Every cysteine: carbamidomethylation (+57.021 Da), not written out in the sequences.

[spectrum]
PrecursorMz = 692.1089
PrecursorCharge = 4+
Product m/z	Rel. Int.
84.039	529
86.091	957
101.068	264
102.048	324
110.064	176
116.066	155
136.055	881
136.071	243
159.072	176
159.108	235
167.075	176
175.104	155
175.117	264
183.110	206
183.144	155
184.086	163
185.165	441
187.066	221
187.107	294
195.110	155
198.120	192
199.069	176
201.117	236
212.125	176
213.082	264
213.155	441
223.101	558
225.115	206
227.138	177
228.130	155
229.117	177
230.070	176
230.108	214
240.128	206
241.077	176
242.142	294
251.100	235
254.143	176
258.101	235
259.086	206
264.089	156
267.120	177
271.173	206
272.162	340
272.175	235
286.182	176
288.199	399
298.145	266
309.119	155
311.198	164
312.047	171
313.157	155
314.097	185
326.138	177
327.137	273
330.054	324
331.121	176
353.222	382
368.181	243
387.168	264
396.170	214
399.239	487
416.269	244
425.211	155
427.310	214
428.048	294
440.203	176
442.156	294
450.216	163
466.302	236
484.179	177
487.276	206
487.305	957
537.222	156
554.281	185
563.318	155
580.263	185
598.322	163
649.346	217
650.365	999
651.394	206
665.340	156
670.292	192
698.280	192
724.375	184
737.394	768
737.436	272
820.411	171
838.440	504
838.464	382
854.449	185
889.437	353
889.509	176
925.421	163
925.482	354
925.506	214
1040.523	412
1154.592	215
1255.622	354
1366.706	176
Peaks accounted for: [(650.365, "y5"), (487.305, "y4"), (737.394, "y6"), (838.440, "y7"), (399.239, "y3-NH3"), (185.165, "a2"), (288.199, "y2"), (353.222, "b4-H2O"), (925.482, "y8"), (272.162, "GTI internal"), (175.117, "y1"), (416.269, "y3"), (466.302, "b5-H2O"), (271.173, "y2-NH3"), (651.394, "b7-H2O")]
Proposed sequence: LVGTINAGEEVSVLQTNDSTSYAQIR
Match confidence: 0.90
Chemical formula: C117H193N33O44
Error: +6.7 ppm
Explained intensity: 25%
Backbone bonds with an ion: 8 of 25
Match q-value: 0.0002
Stretches of unproven order: L1-D18

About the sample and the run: The sample originates from Klebsiella pneumoniae. Conditions of this sample: extract: phosphopeptide enrichment. The peptides come from proteins digested with trypsin. Data were collected on TripleTOF 5600.